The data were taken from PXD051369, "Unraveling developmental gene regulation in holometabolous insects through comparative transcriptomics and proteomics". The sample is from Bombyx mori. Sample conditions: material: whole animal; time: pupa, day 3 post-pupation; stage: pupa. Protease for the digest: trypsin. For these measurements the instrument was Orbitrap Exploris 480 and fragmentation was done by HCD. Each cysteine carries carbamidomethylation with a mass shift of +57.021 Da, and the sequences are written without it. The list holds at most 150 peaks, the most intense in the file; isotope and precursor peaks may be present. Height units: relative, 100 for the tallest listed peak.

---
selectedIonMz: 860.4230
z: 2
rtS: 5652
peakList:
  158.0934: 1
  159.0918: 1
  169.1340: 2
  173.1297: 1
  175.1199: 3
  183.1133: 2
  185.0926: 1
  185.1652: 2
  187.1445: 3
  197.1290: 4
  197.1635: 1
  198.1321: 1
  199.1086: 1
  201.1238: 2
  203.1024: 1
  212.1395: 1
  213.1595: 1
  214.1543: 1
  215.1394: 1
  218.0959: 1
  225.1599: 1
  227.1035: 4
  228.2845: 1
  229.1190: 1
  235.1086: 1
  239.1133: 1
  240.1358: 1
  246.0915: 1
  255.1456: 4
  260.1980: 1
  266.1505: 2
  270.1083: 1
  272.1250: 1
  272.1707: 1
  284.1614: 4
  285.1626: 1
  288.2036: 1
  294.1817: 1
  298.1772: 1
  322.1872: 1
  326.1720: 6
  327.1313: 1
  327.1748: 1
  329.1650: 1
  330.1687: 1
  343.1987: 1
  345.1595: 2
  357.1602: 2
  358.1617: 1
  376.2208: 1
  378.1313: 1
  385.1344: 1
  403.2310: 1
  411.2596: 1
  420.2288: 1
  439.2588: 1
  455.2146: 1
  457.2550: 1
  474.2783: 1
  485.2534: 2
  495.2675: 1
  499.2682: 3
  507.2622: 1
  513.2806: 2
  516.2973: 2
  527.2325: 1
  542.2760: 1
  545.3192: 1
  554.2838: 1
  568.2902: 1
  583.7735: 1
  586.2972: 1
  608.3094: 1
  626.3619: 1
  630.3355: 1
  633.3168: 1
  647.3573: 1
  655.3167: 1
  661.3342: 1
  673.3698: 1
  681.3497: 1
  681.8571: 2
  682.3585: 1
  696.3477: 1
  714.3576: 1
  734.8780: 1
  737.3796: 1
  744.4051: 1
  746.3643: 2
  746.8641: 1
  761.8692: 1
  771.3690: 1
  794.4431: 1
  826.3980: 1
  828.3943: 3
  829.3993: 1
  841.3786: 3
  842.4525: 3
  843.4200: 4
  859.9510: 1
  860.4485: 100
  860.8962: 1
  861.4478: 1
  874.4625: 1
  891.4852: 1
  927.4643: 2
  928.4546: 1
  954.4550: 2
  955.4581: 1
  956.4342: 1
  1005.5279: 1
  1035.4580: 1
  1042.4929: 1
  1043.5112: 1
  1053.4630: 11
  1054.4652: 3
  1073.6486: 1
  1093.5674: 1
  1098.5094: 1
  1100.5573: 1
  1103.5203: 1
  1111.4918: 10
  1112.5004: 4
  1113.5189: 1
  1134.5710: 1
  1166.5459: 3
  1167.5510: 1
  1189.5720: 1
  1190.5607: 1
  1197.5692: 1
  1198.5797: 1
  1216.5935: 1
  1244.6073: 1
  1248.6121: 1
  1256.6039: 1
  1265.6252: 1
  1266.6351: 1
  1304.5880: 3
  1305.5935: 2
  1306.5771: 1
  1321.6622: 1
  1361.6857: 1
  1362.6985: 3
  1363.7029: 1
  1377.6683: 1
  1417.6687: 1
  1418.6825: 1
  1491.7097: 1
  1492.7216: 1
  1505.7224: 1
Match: TIQENENFAQAWLR
Estimated confidence: 90%
Mods: none
Formula: C76H114N22O24
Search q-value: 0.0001
Order not shown by the fragments: T1-I2, F8-A9
Fragment assignments:
158.09,y_1-NH3
159.09,W immonium
175.12,y_1
187.14,a_2
197.13,b_2-H2O
198.13,b_2-H2O isotope
215.14,b_2
288.20,y_2
326.17,b_3-NH3
327.17,b_3-NH3 isotope
343.20,b_3
455.21,b_4-NH3
457.26,y_3-NH3
474.28,y_3
545.32,y_4
673.37,y_5
874.46,y_7-NH3
891.49,y_7
1005.53,y_8
1134.57,y_9
1248.61,y_10
1377.67,y_11
1505.72,y_12
Probably co-isolated: VTTIDFDVGYTSCLK, charge 2, m/z 859.92; its peaks: b_2 201.12, y_2 260.20, y_3 420.23, y_4 507.26, y_5 608.31, y_6 771.37, y_7 828.39, y_8 927.46, y_9 1042.49, y_11 1304.59, y_12 1417.67